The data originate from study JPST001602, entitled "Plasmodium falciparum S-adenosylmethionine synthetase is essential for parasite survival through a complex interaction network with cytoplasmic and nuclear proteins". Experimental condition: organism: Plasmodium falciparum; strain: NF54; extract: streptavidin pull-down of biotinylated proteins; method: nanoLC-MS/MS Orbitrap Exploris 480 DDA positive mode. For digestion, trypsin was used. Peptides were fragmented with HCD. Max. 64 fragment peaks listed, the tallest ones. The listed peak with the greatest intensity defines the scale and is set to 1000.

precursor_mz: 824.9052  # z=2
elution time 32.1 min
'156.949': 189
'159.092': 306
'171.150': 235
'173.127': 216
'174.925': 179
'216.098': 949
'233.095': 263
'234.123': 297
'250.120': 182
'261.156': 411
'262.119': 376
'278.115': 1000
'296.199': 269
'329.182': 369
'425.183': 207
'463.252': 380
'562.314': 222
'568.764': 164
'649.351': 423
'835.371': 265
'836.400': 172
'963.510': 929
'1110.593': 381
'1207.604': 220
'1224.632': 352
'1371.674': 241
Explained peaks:
278.115 b2
216.098 int TN
963.510 y9
649.351 y6
261.156 y2
1110.593 y10
463.252 y4
262.119 int NF
1224.632 y11
234.123 int NF-CO
1371.674 y12
562.314 y5
1207.604 y11-NH3
425.183 b3
250.120 a2
Top candidate: YNFNFSNISVTTNK
Probability: 0.99
Modified residues: none
Chemical formula: C74H109N19O24
Bond coverage: 8 of 13